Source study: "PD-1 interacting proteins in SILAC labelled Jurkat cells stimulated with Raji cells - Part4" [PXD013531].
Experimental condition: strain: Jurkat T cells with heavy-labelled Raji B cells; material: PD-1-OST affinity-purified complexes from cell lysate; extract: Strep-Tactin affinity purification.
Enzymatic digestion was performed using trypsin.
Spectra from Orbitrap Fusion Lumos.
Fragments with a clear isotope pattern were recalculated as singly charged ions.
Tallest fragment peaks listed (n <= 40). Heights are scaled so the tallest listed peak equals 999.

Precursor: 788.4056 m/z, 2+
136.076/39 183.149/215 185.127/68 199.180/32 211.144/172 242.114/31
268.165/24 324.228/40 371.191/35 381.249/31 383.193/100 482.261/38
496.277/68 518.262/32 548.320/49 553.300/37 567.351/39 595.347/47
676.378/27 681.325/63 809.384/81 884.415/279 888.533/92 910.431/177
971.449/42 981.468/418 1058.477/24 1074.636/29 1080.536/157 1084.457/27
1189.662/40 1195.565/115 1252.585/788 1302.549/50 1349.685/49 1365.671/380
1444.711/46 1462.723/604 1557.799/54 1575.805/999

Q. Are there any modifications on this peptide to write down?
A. Affirmative: a heavy SILAC label on R14.

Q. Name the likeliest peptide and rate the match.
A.
1. LPIGDVATQYFADR[Label:13C(6)15N(4)]	99%

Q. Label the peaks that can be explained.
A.
Imm-Y	136.076
a2	183.149
y1	185.127
b2	211.144
int PIG	268.165
b3	324.228
y3	371.191
b4	381.249
int PIGD	383.193
int PIGDV	482.261
b5	496.277
y4	518.262
int PIGDVA	553.300
a6	567.351
b6	595.347
y5	681.325
y6	809.384
y7	910.431
y8	981.468
y9	1080.536
y10	1195.565
y11	1252.585
y12	1365.671
y13-H2O	1444.711
y13	1462.723
precursor	1575.805

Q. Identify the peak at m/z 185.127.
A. The signal at m/z 185.127 corresponds to y1, namely the last residue (R), charge 1+.

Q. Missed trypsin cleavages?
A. Zero missed sites.

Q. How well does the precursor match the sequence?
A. Calculated m/z 788.4057 implies an error of -0.1 ppm.